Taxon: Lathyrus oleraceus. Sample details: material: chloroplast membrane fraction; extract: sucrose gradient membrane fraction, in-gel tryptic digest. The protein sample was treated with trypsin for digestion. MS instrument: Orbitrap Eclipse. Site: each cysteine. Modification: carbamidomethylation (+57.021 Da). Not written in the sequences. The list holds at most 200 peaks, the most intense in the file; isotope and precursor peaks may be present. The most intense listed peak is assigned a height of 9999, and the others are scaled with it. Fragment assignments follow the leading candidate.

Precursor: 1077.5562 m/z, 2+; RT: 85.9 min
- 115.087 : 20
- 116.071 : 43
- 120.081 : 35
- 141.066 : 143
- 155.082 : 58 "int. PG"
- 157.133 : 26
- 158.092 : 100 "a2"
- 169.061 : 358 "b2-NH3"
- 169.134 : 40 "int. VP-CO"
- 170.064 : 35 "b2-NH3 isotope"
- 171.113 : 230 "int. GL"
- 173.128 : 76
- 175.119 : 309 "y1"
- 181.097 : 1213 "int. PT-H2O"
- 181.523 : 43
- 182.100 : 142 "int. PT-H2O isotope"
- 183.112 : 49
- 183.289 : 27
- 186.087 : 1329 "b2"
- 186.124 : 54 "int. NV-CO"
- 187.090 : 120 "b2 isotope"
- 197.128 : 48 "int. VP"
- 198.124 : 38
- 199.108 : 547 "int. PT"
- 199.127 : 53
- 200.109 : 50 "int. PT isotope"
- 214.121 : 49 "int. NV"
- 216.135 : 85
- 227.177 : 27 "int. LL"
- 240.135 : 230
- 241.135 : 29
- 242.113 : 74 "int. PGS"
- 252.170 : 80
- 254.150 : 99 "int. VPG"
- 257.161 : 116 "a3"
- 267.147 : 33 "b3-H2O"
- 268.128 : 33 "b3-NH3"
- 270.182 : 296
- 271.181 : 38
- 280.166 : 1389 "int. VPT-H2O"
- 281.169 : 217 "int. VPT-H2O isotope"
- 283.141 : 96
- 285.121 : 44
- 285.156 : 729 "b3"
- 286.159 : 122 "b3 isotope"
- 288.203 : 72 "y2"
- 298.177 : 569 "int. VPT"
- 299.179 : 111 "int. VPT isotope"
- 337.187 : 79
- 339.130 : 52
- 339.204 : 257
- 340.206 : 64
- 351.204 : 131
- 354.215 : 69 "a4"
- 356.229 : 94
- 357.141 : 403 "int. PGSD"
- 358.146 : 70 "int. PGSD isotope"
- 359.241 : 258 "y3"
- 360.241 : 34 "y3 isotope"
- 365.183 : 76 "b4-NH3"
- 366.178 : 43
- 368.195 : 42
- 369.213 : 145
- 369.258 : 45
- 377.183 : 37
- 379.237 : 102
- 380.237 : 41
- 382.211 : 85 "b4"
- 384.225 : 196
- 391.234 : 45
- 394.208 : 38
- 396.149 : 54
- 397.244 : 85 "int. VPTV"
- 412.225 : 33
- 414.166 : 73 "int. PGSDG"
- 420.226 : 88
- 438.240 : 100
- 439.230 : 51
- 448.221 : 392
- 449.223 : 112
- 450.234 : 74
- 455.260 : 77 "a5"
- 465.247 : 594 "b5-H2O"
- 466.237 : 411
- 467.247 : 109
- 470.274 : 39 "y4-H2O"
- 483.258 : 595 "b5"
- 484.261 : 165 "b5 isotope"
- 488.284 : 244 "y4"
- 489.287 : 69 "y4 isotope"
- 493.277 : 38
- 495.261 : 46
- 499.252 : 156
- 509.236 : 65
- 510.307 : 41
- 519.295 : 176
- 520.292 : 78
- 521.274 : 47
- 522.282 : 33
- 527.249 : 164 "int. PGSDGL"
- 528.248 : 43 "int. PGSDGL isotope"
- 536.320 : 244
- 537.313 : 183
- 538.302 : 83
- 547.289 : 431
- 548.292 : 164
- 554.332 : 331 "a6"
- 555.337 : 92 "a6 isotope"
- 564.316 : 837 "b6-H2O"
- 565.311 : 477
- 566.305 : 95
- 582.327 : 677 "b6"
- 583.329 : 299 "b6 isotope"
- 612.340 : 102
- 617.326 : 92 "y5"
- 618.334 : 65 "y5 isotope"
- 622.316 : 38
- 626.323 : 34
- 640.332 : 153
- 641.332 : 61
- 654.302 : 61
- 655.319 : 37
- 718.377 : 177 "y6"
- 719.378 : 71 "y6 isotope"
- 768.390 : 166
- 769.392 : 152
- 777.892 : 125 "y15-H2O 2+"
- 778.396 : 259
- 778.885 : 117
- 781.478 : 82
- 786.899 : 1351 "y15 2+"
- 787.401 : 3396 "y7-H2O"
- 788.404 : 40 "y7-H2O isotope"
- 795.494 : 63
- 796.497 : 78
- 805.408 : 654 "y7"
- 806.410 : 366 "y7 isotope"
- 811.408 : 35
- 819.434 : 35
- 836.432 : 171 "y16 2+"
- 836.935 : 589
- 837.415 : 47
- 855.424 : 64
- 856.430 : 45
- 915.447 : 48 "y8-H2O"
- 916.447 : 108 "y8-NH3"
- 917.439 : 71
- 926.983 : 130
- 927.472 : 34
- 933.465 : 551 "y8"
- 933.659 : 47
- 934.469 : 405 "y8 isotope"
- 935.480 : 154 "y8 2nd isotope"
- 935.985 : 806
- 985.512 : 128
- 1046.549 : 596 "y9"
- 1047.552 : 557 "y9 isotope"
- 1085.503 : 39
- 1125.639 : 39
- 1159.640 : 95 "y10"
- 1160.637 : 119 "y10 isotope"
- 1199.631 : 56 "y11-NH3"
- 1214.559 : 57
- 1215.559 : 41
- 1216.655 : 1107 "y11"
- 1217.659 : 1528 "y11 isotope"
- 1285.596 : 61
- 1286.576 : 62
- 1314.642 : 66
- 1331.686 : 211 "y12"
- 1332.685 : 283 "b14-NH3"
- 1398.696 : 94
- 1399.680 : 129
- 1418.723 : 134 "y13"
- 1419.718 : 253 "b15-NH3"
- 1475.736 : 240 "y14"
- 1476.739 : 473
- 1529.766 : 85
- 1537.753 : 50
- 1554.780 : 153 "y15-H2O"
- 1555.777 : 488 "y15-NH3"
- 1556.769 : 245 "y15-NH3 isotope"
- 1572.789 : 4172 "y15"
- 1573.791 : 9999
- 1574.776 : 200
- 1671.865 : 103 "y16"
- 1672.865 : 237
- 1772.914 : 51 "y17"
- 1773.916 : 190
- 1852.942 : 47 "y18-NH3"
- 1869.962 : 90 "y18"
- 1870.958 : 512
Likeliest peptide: ANVPTVPGSDGLLQSTEEAIR [almost certain, 99%]
Chemical formula: C91H152N26O34; Calculated mass: 2153.0964 Da; Precursor error: +0.7 ppm; Intensity explained: 59%; Bonds covered: 19 of 20; Protein: Biotin carboxylase (KIW84_070615, A0A9D4VGS8); Location: 198-218